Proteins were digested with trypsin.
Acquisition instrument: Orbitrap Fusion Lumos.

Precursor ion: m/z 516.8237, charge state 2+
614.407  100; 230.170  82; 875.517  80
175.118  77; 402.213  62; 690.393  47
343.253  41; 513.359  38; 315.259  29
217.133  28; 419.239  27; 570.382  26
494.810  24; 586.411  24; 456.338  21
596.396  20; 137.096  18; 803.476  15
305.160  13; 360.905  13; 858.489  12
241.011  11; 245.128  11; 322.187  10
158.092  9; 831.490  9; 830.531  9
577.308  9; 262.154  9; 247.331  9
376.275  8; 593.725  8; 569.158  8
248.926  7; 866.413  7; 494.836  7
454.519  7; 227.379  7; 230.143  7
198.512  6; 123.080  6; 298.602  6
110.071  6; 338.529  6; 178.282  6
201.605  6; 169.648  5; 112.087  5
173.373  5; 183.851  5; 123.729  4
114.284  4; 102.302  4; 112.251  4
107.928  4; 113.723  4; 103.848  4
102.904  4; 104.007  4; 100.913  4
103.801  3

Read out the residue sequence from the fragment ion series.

Precursor record: m/z 516.8237 | charge 2+ | neutral mass 1031.633 Da.

Series: y; read from: C-terminus; start: water plus a proton (19.018):
y1 175.118: +156.100 = R
y2 322.187: +147.069 = F
y3 419.239: +97.052 = P
y5 577.308: +158.069 = a gap that may be A + S, or G + T (this step gives no order)
y6 690.393: +113.085 = L/I
From the last y ion up to MH+: 342.25 = L/I with the terminal +229.16

b series, N-terminal residue first, counted from a proton (1.007):
b1 343.253: +342.246 = L/I with the terminal +229.16
b2 456.338: +113.085 = L/I
b3 513.359: +57.021 = G
b4 614.407: +101.048 = T
Between the last b ion and the whole peptide (MH+ - H2O): 400.22 = an open gap

Matched peptide: [TMT6plex]-LLGTPFR. Calculated mass: 1031.633 Da. The masses do not tell L from I, so that choice is not read from the ladders.

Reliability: 0.98
Fragment annotation: 175.118 = y1, 322.187 = y2, 419.239 = y3, 577.308 = y5, 690.393 = y6, 343.253 = b1, 456.338 = b2, 513.359 = b3, 614.407 = b4, 158.092 = y1-NH3, 305.160 = y2-NH3, 402.213 = y3-NH3, 596.396 = b4-H2O, 315.259 = a1, 586.411 = a4, 217.133 = internal PF-CO, 245.128 = internal PF, 112.087 = imm. R-NH3, 230.170 = intact tag